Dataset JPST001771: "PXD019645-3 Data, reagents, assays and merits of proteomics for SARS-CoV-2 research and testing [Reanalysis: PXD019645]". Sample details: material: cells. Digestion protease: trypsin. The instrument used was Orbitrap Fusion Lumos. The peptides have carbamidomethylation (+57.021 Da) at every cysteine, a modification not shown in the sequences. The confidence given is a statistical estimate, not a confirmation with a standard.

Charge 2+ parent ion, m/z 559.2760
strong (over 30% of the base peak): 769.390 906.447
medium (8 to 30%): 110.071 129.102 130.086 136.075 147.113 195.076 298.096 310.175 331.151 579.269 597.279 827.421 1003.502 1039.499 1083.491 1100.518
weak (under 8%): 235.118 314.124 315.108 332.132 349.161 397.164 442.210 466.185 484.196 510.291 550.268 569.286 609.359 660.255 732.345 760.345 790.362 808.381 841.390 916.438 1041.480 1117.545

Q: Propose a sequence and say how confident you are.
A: NPHCVSLYK 99%

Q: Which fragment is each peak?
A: 110.07 -> Imm-H | 129.10 -> y1-H2O | 130.09 -> y1-NH3 | 136.08 -> Imm-Y | 147.11 -> y1 | 195.08 -> b2-NH3 | 235.12 -> int. PH | 298.10 -> int. HC | 310.18 -> y2 | 331.15 -> b3-H2O | 332.13 -> b3-NH3 | 349.16 -> b3 | 397.16 -> int. HCV | 484.20 -> int. HCVS | 510.29 -> y4 | 550.27 -> precursor-H2O^2 | 609.36 -> y5 | 769.39 -> y6 | 790.36 -> b7-H2O | 808.38 -> b7 | 906.45 -> y7 | 1003.50 -> y8 | 1117.55 -> precursor

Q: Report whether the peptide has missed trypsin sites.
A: None were missed.

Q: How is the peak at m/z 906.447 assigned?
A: The peak at m/z 906.447 comes from y7, that is, the last 7 residues (HCVSLYK), charge 1+.

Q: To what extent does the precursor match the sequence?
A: Expected m/z 559.2766; deviation -1.0 ppm.